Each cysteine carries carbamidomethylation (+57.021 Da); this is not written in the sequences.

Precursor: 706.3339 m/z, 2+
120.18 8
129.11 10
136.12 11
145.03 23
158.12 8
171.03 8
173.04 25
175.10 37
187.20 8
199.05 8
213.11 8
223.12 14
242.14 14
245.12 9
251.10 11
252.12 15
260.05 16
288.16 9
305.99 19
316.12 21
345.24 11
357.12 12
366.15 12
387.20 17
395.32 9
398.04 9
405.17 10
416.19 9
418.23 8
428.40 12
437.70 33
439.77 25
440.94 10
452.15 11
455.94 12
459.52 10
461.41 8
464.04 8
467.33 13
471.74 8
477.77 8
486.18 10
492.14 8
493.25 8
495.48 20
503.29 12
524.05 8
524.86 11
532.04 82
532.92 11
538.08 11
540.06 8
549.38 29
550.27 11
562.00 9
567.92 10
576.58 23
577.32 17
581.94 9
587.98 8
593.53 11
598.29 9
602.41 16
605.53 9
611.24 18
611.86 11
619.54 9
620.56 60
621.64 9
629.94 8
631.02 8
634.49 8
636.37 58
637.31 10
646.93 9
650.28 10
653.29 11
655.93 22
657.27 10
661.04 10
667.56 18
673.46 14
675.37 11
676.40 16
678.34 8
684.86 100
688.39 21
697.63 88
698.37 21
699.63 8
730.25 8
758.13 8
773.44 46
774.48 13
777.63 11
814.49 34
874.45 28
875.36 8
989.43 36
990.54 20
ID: TASYDTHSGFGLR (confidence 0.99)
Formula: C61H90N18O21
Explained intensity: 38%
Cleavages seen: 12 of 12
Protein: Metalloprotease TldD (tldD, A0A7Y7QUV5)
Residues: 56-68
Fragment assignments:
175.10 → y(1)
288.16 → y(2)
345.24 → y(3)
492.14 → y(4)
549.38 → y(5)
636.37 → y(6)
773.44 → y(7)
874.45 → y(8)
437.70 → y(8)++
989.43 → y(9)
620.56 → y(11)++
655.93 → y(12)++
173.04 → b(2)
260.05 → b(3)
158.12 → y(1)-NH3
242.14 → b(3)-H2O
405.17 → b(4)-H2O
145.03 → a(2)
697.63 → p-H2O++
120.18 → immonium F
136.12 → immonium Y
550.27 → y(5) iso1
637.31 → y(6) iso1
774.48 → y(7) iso1
875.36 → y(8) iso1
990.54 → y(9) iso1

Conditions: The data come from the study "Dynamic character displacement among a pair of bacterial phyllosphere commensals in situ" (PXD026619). Species listed for the study: Rhizobium sp. Leaf68 and Sphingomonas sp. Leaf257. Two leaf commensal bacteria, Sphingomonas Leaf257 and Rhizobium Leaf68, were recovered from Arabidopsis phyllosphere after mono- or co-colonization and their proteomes compared. Growth on agar served as a reference to in planta conditions. The aim was to test whether co-occurrence shifts proteome allocation. Protein digestion was performed with trypsin. Fragmentation was carried out by HCD, with Orbitrap Fusion as the instrument. Fragment m/z values are accurate only to about 0.5.